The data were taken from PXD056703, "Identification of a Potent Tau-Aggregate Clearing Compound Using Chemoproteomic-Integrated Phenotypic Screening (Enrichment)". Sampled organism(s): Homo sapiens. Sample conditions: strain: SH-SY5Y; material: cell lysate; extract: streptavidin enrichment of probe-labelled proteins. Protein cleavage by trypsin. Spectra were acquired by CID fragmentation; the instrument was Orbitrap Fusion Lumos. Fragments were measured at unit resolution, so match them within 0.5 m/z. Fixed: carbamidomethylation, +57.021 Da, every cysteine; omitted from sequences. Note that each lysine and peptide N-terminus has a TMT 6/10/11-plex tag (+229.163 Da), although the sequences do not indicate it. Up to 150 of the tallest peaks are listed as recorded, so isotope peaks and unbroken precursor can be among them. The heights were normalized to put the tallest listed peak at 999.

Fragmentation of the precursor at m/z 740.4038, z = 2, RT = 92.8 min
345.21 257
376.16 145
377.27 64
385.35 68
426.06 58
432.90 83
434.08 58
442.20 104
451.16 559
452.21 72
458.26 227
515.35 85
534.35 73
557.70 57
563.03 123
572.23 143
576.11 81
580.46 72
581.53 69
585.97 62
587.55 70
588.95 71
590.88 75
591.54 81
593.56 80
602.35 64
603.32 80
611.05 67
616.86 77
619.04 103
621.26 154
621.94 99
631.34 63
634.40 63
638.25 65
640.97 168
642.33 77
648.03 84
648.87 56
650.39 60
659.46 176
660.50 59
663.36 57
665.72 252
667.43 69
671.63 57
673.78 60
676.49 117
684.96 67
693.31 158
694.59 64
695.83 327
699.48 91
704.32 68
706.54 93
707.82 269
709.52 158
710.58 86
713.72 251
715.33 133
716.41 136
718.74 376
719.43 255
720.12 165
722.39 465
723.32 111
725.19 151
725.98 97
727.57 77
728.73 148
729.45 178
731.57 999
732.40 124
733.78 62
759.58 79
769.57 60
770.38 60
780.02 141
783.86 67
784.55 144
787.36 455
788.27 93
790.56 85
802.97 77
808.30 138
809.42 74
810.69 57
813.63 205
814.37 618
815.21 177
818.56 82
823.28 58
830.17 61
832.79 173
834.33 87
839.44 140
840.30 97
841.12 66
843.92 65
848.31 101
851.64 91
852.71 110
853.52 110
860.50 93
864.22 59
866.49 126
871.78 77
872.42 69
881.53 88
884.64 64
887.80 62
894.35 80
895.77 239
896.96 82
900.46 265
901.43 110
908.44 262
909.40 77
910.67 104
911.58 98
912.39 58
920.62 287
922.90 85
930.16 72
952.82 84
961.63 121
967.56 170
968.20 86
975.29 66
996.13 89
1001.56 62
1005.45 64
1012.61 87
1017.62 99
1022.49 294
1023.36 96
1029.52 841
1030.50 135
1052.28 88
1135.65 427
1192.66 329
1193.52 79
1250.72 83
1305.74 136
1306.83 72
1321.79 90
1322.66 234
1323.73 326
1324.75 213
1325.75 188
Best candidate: DLNSQLEYLR, probability 0.99
Chemical formula: C62[13C]4H107N16[15N]O21
Calculated mass: 1478.7932 Da
Explained intensity: 32%
Bonds covered: 9 of 9
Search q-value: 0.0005
Protein: Structural maintenance of chromosomes flexible hinge domain-containing protein 1 (SMCHD1, A6NHR9)
Protein positions: 1925-1934
Neutral mass: 1478.793 Da
Order not shown by the fragments: none
Peak identities:
  451.16 y3
  693.31 y5
  908.44 y7
  1022.49 y8
  1135.65 y9
  345.21 b1
  458.26 b2
  572.23 b3
  659.46 b4
  787.36 b5
  900.46 b6
  1029.52 b7
  1192.66 b8
  1305.74 b9
  1005.45 y8-NH3
  642.33 b4-NH3
  631.34 a4
  1001.56 a7
  731.57 p-H2O++
  452.21 y3 isotope
  660.50 b4 isotope
  788.27 b5 isotope
  901.43 b6 isotope
  909.40 y7 isotope
  1023.36 y8 isotope
  1030.50 b7 isotope
  1193.52 b8 isotope
  1306.83 b9 isotope